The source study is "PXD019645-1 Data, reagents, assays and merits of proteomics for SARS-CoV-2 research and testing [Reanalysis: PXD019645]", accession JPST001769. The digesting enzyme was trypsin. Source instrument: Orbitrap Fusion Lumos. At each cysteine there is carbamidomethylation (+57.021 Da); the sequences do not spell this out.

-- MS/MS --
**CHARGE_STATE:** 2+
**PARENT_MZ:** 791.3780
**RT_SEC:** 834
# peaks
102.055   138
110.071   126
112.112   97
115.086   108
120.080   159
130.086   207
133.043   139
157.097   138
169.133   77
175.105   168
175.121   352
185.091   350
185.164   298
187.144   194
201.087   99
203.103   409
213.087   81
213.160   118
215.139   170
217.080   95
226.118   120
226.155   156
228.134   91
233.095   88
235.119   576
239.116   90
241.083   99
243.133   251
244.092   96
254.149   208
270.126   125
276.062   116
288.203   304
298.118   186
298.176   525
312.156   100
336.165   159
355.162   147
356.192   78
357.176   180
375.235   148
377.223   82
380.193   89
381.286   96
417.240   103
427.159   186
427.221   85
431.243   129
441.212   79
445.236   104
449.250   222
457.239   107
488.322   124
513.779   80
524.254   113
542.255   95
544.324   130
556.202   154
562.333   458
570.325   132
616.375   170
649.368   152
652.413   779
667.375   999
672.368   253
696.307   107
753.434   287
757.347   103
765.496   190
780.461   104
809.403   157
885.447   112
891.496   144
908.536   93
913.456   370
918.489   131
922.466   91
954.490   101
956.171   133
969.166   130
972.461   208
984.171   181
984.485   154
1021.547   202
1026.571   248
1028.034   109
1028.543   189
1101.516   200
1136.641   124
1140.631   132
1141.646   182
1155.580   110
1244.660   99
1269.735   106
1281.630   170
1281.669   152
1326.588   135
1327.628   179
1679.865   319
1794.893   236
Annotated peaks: 175.12 y1, 288.20 y2, 375.24 y3, 488.32 y4, 616.38 y5, 753.43 y6, 377.22 y6²⁺, 913.46 y7, 457.24 y7²⁺, 1026.57 y8, 513.78 y8²⁺, 1155.58 y9, 298.12 b2, 427.16 b3, 556.20 b4, 270.13 a2, 102.06 E immonium, 110.07 H immonium, 133.04 C(cam) immonium
Top hit: (pyro)-QWEELCHQLSLR (0.99)
Mods: cyclisation to pyroglutamate on the N-terminus; Calculated mass: 1580.7406 Da; Error: +0.6 ppm; Cleavages seen: 10 of 11; Observed mass: 1580.741 Da; Residues whose order the peaks leave open: Q1-W2